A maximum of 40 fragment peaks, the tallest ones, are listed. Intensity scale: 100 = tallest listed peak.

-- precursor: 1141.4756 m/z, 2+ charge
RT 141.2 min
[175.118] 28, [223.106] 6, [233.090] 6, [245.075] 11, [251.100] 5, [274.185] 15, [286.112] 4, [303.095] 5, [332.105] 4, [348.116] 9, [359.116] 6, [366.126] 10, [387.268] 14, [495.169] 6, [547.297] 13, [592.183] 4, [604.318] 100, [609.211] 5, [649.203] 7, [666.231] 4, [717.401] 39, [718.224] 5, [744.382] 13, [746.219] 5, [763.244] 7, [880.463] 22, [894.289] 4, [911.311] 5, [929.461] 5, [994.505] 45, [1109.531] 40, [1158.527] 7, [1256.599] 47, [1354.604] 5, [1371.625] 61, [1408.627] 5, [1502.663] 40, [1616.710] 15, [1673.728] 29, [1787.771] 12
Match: YSDENGNMDFDNYIGC[+57.0215]LVR - very high
Error: -2.2 ppm; Matched intensity: 93%; Backbone bonds with an ion: 17 of 18; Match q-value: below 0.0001; Protein: Calpain small 1a (capns1a, U5YQT2); Order taken from the database: Y1-S2
Peak identities: y5 = 604.318; y11 = 1371.625; y10 = 1256.599; y8 = 994.505; y9 = 1109.531; y12 = 1502.663; y6 = 717.401; y14 = 1673.728; y1 = 175.118; y7 = 880.463; y13 = 1616.710; y2 = 274.185; y3 = 387.268; y4 = 547.297; y15 = 1787.771; int. DE = 245.075; b3 = 366.126; b3-H2O = 348.116; b7-NH3 = 763.244; b6-NH3 = 649.203; a2 = 223.106; b4 = 495.169; int. DEN = 359.116; b2-H2O = 233.090; b5 = 609.211; b8 = 911.311; b2 = 251.100; y11-NH3 = 1354.604; int. SDE = 332.105; b6 = 666.231; int. NGN = 286.112; b8-NH3 = 894.289; b5-NH3 = 592.183

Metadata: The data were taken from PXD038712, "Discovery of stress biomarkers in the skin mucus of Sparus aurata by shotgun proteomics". Sample source (organism): Sparus aurata. The sample: material: skin mucus; treatment: repeated net-handling. The proteins were cleaved with trypsin. Mass spectrometer: Q Exactive.